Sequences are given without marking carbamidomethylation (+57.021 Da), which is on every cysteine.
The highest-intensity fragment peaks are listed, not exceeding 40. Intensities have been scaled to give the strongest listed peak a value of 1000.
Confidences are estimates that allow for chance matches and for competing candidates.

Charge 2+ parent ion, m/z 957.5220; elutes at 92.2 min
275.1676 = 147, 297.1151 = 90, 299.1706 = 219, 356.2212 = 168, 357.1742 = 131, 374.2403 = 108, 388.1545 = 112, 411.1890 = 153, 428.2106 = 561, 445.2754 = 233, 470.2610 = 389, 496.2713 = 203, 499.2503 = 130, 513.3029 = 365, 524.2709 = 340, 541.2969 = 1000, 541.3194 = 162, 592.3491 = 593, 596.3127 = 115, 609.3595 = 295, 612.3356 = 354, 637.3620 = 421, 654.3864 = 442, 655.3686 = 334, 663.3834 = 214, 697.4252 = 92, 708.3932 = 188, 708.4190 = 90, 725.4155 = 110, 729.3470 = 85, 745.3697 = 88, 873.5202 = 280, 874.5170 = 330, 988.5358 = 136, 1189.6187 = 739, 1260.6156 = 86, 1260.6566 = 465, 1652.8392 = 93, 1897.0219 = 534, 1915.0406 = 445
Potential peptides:
#1 LLENALASNDPLAFAVAGK, 0.99
Theoretical neutral mass: 1913.0258 Da | Precursor mass error: +1.9 ppm | Share of listed intensity explained: 66% | Cleavages seen: 12 of 18 | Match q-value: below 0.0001 | From protein: Putative ERAD-associated E3 ubiquitin-protein ligase component (SPBC28F2.08c, Q9USV0) | Species: Schizosaccharomyces pombe | Precursor neutral mass: 1913.029 Da
Peak annotations:
275.17	y3
299.17	int. NAL
356.22	b3
357.17	int. LEN
374.24	y4
428.21	int. LENA
445.28	y5
470.26	b4
513.30	a5
524.27	b5-17
541.30	b5
592.35	y6
637.36	b6-17
654.39	b6
663.38	y7
697.43	a7
708.39	b7-17
725.42	b7
873.52	y9
988.54	y10
1189.62	y12
1260.66	y13

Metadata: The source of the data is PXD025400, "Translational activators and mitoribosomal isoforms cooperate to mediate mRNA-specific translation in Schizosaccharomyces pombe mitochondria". The sample derives from Schizosaccharomyces pombe 927. Recorded for this sample: material: mitochondria; extract: anti-cMyc immunoprecipitate. Digestion enzyme: trypsin. Note that the instrument was timsTOF Pro.